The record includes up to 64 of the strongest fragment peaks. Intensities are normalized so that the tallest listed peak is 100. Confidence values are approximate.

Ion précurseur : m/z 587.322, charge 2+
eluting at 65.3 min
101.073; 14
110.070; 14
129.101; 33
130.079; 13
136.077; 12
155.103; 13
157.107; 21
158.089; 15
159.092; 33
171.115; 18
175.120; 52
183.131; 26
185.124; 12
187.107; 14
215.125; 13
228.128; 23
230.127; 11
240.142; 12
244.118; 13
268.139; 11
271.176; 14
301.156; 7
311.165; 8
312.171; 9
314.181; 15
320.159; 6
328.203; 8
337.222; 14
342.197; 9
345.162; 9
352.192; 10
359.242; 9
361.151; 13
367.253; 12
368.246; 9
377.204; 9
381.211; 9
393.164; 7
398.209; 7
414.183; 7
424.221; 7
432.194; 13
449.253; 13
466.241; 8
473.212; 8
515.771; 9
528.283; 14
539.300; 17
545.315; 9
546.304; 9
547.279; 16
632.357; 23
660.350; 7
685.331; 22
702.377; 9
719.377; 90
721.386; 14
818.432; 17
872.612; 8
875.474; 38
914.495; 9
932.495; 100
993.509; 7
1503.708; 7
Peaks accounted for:
  175.120 y1 +R
  359.242 y3 +AL
  545.315 y4 +W
  632.357 y5 +S
  719.377 y6 +S
  875.474 y8 +GV
  932.495 y9 +G
  157.107 y1-H2O
  158.089 y1-NH3
  271.176 y2-NH3
  528.283 y4-NH3
  914.495 y9-H2O
  361.151 int. SSW
  159.092 immonium W
Candidate: GALGGVSSWALR (99%)
Molecular formula: C52H84N16O15
Matched intensity: 42%
Protein match: Tubulin-like protein (Cgl2723, Q8NM57)
Residues: 100-111
Measured neutral mass: 1172.629 Da

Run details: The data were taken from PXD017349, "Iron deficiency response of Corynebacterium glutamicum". Sample origin: Corynebacterium glutamicum ATCC 13032. The study examines how the soil bacterium Corynebacterium glutamicum adjusts its proteome to iron limitation during growth in glucose minimal medium. Wild-type cells were grown with regular (36 µM) or low (1 µM) iron in biological triplicates, with technical replicates, and harvested in late exponential phase. They were analysed by shotgun nanoLC-MS/MS and SWATH-MS quantification. Experimental condition: strain: ATCC 13032; genotype: wild type; material: cells; medium: glucose minimal medium; time: late exponential phase; treatment: regular iron; dose: 36 µM iron. Enzyme used for proteolysis: trypsin. The instrument was TripleTOF 6600.